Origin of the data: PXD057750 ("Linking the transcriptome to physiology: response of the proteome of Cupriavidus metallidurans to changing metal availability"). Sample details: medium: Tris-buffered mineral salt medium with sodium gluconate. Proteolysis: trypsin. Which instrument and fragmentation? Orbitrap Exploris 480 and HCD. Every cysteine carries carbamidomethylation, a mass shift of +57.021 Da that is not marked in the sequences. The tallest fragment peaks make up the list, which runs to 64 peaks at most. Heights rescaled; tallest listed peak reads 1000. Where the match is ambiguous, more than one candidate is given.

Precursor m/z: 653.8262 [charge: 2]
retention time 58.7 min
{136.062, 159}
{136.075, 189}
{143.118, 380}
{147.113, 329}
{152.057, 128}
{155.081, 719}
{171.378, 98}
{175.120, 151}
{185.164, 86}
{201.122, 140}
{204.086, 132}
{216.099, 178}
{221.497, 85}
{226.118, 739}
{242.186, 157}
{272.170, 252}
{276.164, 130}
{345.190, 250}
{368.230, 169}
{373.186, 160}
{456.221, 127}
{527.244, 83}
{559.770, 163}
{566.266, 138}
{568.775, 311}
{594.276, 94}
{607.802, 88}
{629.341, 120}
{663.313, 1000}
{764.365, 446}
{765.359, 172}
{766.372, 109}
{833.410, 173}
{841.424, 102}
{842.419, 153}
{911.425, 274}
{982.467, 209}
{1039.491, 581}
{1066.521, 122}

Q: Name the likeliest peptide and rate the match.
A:
1) GLPGAFTPTCSAK | 99%

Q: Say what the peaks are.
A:
- y1, 147.113
- y5, 566.266
- y6, 663.313
- y7, 764.365
- y8, 911.425
- y8++, 456.221
- y9, 982.467
- y10, 1039.491
- y11++, 568.775
- y2-NH3, 201.122
- y11-H2O++, 559.770
- a2, 143.118
- internal-PG, 155.081
- internal-PGA, 226.118
- internal-PGAF, 373.186

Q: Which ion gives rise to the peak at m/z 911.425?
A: The peak at m/z 911.425 comes from y8, that is, the last 8 residues (FTPTCSAK), charge 1+.